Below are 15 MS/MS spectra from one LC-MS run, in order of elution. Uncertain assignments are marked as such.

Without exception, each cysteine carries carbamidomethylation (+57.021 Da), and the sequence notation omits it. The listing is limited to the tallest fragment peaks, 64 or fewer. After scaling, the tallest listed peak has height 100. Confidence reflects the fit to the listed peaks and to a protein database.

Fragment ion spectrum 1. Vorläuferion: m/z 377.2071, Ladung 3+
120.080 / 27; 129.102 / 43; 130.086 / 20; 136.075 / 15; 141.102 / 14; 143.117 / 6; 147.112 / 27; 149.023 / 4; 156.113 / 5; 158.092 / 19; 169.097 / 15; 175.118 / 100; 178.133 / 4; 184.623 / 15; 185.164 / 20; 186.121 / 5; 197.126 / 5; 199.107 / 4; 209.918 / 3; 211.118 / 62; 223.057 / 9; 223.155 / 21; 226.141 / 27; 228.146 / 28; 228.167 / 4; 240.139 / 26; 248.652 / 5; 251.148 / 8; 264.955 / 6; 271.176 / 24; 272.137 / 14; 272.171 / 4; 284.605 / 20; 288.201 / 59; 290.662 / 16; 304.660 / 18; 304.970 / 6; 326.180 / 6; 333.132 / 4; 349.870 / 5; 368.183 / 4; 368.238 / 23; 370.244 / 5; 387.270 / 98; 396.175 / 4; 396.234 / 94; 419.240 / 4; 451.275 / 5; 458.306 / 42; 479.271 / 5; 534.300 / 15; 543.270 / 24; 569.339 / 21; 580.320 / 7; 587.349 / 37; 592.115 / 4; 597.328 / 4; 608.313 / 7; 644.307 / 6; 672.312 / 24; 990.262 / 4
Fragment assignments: 141.102 int(PA-CO) | 158.092 y1-NH3 | 169.097 int(PA) | 175.118 y1 | 211.118 b2-NH3 | 228.146 b2 | 271.176 y2-NH3 | 272.137 b5++ | 288.201 y2 | 368.238 a4 | 370.244 y3-NH3 | 387.270 y3 | 396.234 b4 | 458.306 y4 | 479.271 b5-CH4SO | 543.270 b5 | 569.339 y5-H2O | 587.349 y5 | 608.313 b6-CH4SO | 672.312 b6
Interpretation: ARPAM[+15.9949]EAVIR
Probability correct: 0.99
Mods: oxidation on M5
Calculated mass: 1128.6074 Da
Mass error: -7.0 ppm
Matched intensity: 62%

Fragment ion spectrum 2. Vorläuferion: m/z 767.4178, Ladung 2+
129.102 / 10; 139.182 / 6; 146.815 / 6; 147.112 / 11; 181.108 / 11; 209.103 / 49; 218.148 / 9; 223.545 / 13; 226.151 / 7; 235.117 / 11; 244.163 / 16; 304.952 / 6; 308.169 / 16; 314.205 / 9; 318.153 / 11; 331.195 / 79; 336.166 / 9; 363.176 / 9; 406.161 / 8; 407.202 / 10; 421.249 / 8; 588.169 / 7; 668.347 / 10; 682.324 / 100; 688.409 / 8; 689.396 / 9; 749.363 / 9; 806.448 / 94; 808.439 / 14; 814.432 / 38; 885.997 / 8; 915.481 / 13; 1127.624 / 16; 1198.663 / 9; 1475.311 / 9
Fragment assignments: 129.102 y1-H2O | 147.112 y1 | 218.148 y2 | 308.169 a3 | 314.205 int(VLT) | 318.153 b3-H2O | 336.166 b3 | 407.202 b4 | 421.249 int(HAVL) | 814.432 y8 | 915.481 y9 | 1127.624 y11 | 1198.663 y12
Interpretation: TPHAVLTPVANSQAK
Probability correct: 0.90
Mods: none
Calculated mass: 1532.8311 Da
Mass error: -6.5 ppm
Matched intensity: 26%

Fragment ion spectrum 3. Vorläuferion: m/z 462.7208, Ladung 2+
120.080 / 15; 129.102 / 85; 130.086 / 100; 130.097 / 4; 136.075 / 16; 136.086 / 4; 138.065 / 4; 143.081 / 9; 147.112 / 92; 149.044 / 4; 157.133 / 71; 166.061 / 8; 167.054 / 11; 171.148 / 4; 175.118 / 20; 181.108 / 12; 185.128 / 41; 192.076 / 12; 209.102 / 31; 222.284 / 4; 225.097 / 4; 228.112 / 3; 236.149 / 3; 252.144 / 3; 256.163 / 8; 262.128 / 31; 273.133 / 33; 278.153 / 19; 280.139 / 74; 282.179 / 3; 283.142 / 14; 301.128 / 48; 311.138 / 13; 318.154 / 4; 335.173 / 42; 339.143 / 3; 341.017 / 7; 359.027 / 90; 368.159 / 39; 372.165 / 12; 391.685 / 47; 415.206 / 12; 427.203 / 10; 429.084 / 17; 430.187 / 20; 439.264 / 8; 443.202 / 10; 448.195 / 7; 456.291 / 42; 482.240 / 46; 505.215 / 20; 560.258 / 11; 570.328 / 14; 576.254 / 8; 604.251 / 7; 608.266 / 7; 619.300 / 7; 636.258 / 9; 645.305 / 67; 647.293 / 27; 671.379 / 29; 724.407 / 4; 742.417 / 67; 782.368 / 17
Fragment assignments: 120.080 imm(F) | 129.102 y1-H2O | 130.086 y1-NH3 | 136.075 imm(Y) | 143.081 b2 | 147.112 y1 | 181.108 int(AH-CO) | 209.102 int(AH) | 252.144 a3 | 262.128 b3-H2O | 273.133 int(HY-CO) | 278.153 y2 | 280.139 b3 | 283.142 int(YF-CO) | 301.128 int(HY) | 311.138 int(YF) | 335.173 y3 | 368.159 int(YFG) | 372.165 int(AHY) | 391.685 y6++ | 415.206 a4 | 427.203 y7++ | 443.202 b4 | 448.195 int(HYF) | 482.240 y4 | 505.215 int(HYFG) | 619.300 a6 | 645.305 y5 | 647.293 b6 | 782.368 y6
Interpretation: AAHYFGMK
Probability correct: 0.99
Mods: none
Calculated mass: 923.4324 Da
Mass error: -5.7 ppm
Matched intensity: 63%

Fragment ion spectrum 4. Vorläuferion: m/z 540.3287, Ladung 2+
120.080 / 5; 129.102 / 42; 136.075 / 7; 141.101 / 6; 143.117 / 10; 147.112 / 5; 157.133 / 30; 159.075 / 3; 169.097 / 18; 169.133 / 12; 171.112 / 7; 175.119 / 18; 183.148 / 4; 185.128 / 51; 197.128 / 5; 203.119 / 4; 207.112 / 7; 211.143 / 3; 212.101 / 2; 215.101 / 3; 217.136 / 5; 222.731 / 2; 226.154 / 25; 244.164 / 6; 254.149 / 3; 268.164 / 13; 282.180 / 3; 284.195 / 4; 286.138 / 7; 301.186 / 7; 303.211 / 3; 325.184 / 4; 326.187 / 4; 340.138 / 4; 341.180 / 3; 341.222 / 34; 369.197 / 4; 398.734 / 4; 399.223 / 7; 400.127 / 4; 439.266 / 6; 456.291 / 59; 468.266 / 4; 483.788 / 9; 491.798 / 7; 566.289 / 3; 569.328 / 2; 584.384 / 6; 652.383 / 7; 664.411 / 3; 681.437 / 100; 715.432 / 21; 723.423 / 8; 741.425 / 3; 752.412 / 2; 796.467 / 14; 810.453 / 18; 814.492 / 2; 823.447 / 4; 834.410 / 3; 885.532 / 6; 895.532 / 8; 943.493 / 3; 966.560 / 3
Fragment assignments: 141.101 int(PA-CO) | 143.117 int(AV-CO) | 157.133 a2 | 169.097 int(PA) | 171.112 int(AV) | 175.119 y1 | 185.128 b2 | 215.101 int(VD) | 226.154 int(PK) | 282.180 int(PAI) | 284.195 b3 | 286.138 int(AVD) | 341.180 int(DPK) | 341.222 y6++ | 398.734 y7++ | 399.223 b4 | 439.266 y4-NH3 | 456.291 y4 | 483.788 y9++ | 584.384 y5 | 664.411 y6-NH3 | 681.437 y6 | 796.467 y7 | 895.532 y8 | 966.560 y9
Interpretation: LAVDPKPAIR
Probability correct: 0.99
Mods: none
Calculated mass: 1078.6499 Da
Mass error: -6.5 ppm
Matched intensity: 64%

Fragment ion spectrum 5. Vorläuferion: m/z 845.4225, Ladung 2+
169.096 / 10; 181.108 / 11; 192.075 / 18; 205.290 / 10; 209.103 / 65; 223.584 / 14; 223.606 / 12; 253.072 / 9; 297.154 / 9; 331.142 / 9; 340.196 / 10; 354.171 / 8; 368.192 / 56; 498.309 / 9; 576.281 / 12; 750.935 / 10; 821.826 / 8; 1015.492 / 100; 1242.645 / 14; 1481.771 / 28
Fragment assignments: 169.096 int(PA) | 181.108 a2 | 209.103 b2 | 297.154 int(PAAG) | 368.192 int(PAAGA) | 576.281 b7 | 1015.492 y11 | 1242.645 y14 | 1481.771 y17
Interpretation: AHPAAGAVPGAPAMSASAR
Probability correct: 0.60

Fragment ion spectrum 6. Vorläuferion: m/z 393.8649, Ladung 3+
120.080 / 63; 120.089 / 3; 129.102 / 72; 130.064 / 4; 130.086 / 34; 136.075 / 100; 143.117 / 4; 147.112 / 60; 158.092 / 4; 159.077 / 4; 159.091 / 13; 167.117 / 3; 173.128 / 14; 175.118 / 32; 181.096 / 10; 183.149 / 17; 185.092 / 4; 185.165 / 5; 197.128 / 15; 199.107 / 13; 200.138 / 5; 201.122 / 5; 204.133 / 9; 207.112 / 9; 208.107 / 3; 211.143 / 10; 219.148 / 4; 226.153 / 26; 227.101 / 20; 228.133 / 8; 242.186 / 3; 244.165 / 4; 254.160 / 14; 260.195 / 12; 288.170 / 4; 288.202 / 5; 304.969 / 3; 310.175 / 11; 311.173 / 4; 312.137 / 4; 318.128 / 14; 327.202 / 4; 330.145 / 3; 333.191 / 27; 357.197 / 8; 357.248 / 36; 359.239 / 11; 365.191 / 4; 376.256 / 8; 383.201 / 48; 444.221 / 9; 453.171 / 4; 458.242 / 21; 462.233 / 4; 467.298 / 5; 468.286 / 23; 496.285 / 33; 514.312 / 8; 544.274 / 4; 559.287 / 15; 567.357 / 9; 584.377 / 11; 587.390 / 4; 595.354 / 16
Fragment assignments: 129.102 y1-H2O | 130.086 y1-NH3 | 136.075 imm(Y) | 147.112 y1 | 159.091 imm(W) | 226.153 b2 | 310.175 b3-NH3 | 312.137 int(PTM-H2O) | 327.202 b3 | 330.145 int(PTM) | 333.191 y2 | 444.221 y3-H2O | 458.242 b4 | 462.233 y3 | 559.287 y4
Interpretation: KPTMYPEWK
Probability correct: 0.99
Mods: none
Calculated mass: 1178.5794 Da
Mass error: -5.5 ppm
Matched intensity: 42%
Likely co-fragmented peptide: RPEIVVQPLK (3+, m/z 393.58): 254.160 b2 | 260.195 y2 | 357.248 y3 | 383.201 b3 | 496.285 b4 | 584.377 y5 | 595.354 b5

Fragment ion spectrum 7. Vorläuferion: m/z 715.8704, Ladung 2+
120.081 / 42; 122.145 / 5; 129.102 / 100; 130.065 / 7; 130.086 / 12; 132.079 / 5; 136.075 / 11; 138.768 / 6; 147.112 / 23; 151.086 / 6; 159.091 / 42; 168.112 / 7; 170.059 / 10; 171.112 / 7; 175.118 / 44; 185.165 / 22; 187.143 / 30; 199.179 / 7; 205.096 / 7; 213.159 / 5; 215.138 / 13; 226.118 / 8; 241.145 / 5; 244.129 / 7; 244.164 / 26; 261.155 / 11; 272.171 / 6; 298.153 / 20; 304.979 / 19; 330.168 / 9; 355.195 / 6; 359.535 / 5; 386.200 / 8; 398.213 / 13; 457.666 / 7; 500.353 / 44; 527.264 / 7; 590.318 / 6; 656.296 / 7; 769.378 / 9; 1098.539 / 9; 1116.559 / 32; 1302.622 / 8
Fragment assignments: 120.081 imm(F) | 129.102 y1-H2O | 130.086 y1-NH3 | 147.112 y1 | 159.091 imm(W) | 244.129 y2-NH3 | 261.155 y2 | 298.153 b2-NH3 | 398.213 y3 | 656.296 y5 | 769.378 y6 | 1098.539 y9-H2O | 1116.559 y9
Interpretation: KWSFLLEEHNK
Probability correct: 0.99
Mods: none
Calculated mass: 1429.7354 Da
Mass error: -6.4 ppm
Matched intensity: 48%

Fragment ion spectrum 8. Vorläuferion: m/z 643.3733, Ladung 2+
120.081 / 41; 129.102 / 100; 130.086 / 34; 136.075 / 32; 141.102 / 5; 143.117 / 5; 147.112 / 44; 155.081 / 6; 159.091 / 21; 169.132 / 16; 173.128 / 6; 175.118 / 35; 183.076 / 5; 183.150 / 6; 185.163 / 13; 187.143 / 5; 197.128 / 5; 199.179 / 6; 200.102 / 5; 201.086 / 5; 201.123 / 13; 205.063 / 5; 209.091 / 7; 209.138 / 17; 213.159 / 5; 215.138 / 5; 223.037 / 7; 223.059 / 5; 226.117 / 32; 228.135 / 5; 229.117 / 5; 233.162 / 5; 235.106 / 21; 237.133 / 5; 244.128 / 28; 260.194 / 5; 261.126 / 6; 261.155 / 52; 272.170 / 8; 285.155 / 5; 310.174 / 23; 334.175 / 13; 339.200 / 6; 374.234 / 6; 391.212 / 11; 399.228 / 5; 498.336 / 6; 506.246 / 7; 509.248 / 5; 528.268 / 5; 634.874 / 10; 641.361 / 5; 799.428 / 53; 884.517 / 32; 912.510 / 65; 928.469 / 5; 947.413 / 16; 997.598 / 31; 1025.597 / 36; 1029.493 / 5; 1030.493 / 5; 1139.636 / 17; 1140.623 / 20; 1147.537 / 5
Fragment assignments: 129.102 y1-H2O | 130.086 y1-NH3 | 147.112 y1 | 244.128 y2-NH3 | 261.155 y2 | 374.234 y3 | 391.212 b7-H2O++ | 399.228 b3 | 528.268 b4 | 641.361 b5 | 799.428 b7 | 884.517 a8 | 912.510 b8 | 997.598 a9 | 1025.597 b9 | 1139.636 b10
Interpretation: RIEELTGLLNK
Probability correct: 0.99
Mods: none
Calculated mass: 1284.7402 Da
Mass error: -6.3 ppm
Matched intensity: 51%

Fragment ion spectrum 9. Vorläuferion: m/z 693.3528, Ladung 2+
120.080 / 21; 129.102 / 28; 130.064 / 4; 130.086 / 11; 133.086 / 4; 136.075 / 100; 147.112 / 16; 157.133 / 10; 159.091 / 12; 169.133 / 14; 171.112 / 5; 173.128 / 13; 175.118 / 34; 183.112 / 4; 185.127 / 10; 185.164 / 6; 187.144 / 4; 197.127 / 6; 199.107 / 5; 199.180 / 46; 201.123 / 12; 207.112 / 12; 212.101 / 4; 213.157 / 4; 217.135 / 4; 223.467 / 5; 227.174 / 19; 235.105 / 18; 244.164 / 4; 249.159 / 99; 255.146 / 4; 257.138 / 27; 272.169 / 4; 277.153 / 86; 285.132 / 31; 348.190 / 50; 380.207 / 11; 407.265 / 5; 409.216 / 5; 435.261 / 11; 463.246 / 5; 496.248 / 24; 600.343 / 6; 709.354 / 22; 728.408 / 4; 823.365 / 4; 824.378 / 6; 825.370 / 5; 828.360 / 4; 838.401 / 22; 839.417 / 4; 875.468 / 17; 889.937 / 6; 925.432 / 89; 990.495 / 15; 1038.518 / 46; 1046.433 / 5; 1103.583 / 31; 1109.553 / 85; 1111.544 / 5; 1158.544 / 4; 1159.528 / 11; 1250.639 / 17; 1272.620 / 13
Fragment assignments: 120.080 imm(F) | 136.075 imm(Y) | 157.133 int(AL-CO) | 173.128 int(LS-CO) | 175.118 y1 | 183.112 int(LS-H2O) | 185.127 int(AL) | 201.123 int(LS) | 207.112 int(YA-CO) | 235.105 int(YA) | 249.159 a2 | 277.153 b2 | 348.190 b3 | 409.216 y3 | 496.248 y4 | 709.354 y6 | 838.401 y7 | 925.432 y8 | 1038.518 y9 | 1109.553 y10 | 1272.620 y11
Interpretation: IYALSENVSSFR
Probability correct: 0.99
Mods: none
Calculated mass: 1384.6987 Da
Mass error: -5.5 ppm
Matched intensity: 64%

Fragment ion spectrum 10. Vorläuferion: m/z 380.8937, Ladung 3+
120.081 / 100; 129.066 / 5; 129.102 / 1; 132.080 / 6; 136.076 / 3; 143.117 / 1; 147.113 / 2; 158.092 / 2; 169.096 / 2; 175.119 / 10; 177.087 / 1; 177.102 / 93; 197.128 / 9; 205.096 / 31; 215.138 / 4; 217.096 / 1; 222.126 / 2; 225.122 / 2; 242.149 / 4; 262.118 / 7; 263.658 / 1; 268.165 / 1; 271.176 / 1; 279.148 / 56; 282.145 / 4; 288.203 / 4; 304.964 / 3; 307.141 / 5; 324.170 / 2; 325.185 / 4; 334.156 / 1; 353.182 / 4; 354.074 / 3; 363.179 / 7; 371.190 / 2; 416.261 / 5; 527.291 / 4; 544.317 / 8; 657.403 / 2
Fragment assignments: 158.092 y1-NH3 | 175.119 y1 | 215.138 a2 | 225.122 b2-H2O | 271.176 y2-NH3 | 282.145 b3-H2O | 288.203 y2 | 353.182 b4-H2O | 371.190 b4 | 416.261 y3 | 527.291 y4-NH3 | 544.317 y4 | 657.403 y5
Interpretation: EIGALLQQLR
Probability correct: 0.90
Mods: none
Calculated mass: 1139.6663 Da
Mass error: -6.1 ppm
Matched intensity: 13%

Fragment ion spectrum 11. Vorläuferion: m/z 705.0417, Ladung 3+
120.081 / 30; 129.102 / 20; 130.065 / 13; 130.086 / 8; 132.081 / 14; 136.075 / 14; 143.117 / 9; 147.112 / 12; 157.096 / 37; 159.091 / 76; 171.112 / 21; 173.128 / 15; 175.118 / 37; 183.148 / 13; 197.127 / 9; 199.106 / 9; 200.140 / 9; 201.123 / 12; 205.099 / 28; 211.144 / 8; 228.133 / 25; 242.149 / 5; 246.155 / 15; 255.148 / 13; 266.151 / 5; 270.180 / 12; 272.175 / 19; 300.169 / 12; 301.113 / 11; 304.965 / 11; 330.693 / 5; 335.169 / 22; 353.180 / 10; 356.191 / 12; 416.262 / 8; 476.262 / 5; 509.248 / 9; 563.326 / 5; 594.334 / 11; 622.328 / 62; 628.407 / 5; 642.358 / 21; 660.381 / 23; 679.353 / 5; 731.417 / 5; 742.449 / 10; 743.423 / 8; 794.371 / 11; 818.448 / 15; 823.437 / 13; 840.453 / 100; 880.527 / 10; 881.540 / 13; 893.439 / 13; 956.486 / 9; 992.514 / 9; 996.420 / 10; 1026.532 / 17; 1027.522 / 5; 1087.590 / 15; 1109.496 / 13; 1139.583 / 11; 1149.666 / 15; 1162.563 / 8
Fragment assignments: 159.091 imm(W) | 175.118 y1 | 242.149 int(GAI) | 266.151 int(PPA) | 353.180 int(PPAS) | 416.262 y3 | 594.334 a7 | 622.328 b7 | 642.358 y5 | 840.453 y7 | 956.486 b11-H2O | 1026.532 y8 | 1087.590 b12
Interpretation: HGAISGVPPASLWPTPEQLR
Probability correct: 0.90
Mods: none
Calculated mass: 2112.1116 Da
Mass error: -3.9 ppm
Matched intensity: 37%

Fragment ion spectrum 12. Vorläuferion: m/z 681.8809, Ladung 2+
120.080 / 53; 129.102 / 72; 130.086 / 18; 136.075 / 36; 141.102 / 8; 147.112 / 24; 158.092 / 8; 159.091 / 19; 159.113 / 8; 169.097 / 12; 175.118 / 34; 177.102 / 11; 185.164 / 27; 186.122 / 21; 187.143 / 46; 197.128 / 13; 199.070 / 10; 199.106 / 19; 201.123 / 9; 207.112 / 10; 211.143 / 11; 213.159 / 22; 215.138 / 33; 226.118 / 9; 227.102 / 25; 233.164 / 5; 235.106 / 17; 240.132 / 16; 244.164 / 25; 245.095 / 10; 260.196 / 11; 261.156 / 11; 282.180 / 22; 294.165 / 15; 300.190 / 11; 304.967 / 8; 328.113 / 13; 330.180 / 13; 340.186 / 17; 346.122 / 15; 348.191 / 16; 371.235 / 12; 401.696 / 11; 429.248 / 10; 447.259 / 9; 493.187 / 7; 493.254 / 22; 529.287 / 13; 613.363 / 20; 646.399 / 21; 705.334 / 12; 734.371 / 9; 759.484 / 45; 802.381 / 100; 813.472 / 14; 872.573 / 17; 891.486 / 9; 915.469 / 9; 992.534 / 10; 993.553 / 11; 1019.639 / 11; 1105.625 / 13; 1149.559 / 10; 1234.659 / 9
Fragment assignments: 120.080 imm(F) | 129.102 y1-H2O | 130.086 y1-NH3 | 147.112 y1 | 240.132 b2-H2O | 260.196 y2 | 734.371 b6 | 891.486 y7 | 992.534 y8 | 1105.625 y9 | 1234.659 y10
Interpretation: KELTDFLQQLK
Probability correct: 0.99
Mods: none
Calculated mass: 1361.7555 Da
Mass error: -6.0 ppm
Matched intensity: 21%

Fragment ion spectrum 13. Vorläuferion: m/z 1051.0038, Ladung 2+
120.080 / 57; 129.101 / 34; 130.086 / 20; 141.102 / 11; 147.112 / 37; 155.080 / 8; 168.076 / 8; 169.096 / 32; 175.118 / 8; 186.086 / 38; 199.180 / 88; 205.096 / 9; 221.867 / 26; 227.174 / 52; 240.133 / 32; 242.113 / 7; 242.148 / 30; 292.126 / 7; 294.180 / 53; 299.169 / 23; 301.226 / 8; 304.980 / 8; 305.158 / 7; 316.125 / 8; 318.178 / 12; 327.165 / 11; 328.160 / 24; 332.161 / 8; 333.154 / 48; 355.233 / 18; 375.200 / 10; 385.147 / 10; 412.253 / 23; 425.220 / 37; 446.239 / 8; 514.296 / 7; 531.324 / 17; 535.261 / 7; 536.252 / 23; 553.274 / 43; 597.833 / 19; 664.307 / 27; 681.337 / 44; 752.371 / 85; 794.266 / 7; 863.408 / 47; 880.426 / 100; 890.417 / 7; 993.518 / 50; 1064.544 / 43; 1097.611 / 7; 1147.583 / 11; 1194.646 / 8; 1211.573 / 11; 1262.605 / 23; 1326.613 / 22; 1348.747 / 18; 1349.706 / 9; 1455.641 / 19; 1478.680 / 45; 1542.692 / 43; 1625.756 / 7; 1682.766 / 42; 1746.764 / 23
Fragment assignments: 120.080 imm(F) | 129.101 y1-H2O | 130.086 y1-NH3 | 147.112 y1 | 186.086 int(QG) | 199.180 a2 | 205.096 int(GF) | 227.174 b2 | 242.148 int(LQ) | 292.126 int(GFS) | 294.180 y2 | 299.169 int(LQG) | 328.160 int(QAQ) | 332.161 int(M[+15.9949]AI) | 333.154 int(QGF) | 355.233 b3 | 412.253 b4 | 425.220 y3 | 446.239 int(LQGF) | 536.252 y4-NH3 | 553.274 y4 | 664.307 y5-NH3 | 681.337 y5 | 752.371 y6 | 863.408 y7-NH3 | 880.426 y7 | 890.417 b8 | 993.518 y8 | 1064.544 y9 | 1147.583 y10-CH4SO | 1211.573 y10 | 1262.605 y11-CH4SO | 1326.613 y11 | 1455.641 y12 | 1478.680 y13-CH4SO | 1542.692 y13 | 1625.756 y14-CH4SO | 1682.766 y15-CH4SO | 1746.764 y15
Interpretation: LLQGFSEDM[+15.9949]AIQAQQMFK
Probability correct: 0.99
Mods: oxidation on M9
Calculated mass: 2100.0020 Da
Mass error: -4.3 ppm
Matched intensity: 81%

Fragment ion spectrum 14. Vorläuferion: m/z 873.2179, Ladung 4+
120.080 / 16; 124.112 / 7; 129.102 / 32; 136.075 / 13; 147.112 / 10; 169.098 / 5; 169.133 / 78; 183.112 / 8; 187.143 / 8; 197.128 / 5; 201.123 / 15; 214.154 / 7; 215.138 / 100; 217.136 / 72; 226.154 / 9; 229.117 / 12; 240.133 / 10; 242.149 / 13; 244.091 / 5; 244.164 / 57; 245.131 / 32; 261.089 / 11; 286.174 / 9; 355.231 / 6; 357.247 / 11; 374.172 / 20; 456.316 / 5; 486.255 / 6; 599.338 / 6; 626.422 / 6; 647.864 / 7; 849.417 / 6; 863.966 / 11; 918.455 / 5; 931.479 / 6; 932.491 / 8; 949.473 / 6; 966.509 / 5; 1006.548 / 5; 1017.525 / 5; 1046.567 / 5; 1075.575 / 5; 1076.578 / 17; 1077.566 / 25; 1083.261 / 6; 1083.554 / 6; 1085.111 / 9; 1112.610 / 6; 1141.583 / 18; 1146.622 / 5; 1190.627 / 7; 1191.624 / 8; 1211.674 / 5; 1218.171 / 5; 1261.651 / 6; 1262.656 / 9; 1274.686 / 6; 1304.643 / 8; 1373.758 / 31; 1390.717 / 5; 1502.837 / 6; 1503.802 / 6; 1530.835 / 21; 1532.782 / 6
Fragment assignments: 129.102 y1-H2O | 136.075 imm(Y) | 147.112 y1 | 217.136 a2 | 226.154 y2-H2O | 244.164 y2 | 245.131 b2 | 355.231 int(LLQ) | 357.247 y3 | 374.172 b3 | 456.316 y4 | 626.422 y6 | 1006.548 y27+++ | 1085.111 y20++ | 1373.758 y13
Interpretation: LMEVNENILHQPSLLQEKPSTEGYIAVVLPK
Probability correct: 0.90
Mods: none
Calculated mass: 3488.8589 Da
Mass error: -4.7 ppm
Matched intensity: 36%

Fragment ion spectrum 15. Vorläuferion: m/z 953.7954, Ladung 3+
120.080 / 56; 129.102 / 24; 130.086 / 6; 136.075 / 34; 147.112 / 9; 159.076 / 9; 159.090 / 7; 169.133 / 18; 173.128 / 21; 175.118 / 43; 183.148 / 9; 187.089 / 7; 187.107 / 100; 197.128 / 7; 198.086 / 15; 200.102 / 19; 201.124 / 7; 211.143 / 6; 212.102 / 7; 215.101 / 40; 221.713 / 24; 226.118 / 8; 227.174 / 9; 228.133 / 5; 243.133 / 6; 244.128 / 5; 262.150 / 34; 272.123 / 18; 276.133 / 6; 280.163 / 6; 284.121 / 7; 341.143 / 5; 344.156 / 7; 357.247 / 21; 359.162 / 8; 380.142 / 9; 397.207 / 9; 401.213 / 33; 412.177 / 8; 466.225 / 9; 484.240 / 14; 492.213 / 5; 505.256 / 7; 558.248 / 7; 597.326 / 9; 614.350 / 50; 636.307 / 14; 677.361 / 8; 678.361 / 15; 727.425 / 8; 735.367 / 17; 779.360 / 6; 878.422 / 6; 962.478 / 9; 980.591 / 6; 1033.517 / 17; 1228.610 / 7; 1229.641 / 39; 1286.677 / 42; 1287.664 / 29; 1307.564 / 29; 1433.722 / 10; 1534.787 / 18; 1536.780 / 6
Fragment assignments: 120.080 imm(F) | 129.102 y1-H2O | 130.086 y1-NH3 | 136.075 imm(Y) | 147.112 y1 | 159.076 int(SA) | 169.133 int(PV-CO) | 173.128 int(LS-CO) | 187.107 a2 | 197.128 int(PV) | 200.102 int(AQ) | 201.124 int(LS) | 215.101 b2 | 228.133 int(NI) | 244.128 a3 | 272.123 b3 | 276.133 int(FQ) | 341.143 b4-H2O | 344.156 int(GSAQ) | 359.162 b4 | 380.142 int(SEY) | 401.213 int(FGPV) | 412.177 b5-H2O | 505.256 y4 | 558.248 b6 | 636.307 y5 | 735.367 y6 | 962.478 y8 | 1033.517 y9 | 1229.641 y11 | 1286.677 y12 | 1307.564 b12-H2O | 1433.722 y13 | 1534.787 y14
Interpretation: DVGSAQLSEYFQTFGPVANIVMDKDK
Probability correct: 0.99
Mods: none
Calculated mass: 2858.3797 Da
Mass error: -5.3 ppm
Matched intensity: 63%

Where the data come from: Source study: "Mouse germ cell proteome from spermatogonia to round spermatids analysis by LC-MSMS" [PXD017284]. Organism of origin: Mus musculus. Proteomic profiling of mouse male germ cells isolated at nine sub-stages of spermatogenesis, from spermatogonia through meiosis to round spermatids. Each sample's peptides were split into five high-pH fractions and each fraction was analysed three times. The protease used was trypsin. Instrument: Q Exactive HF (fragmentation by HCD).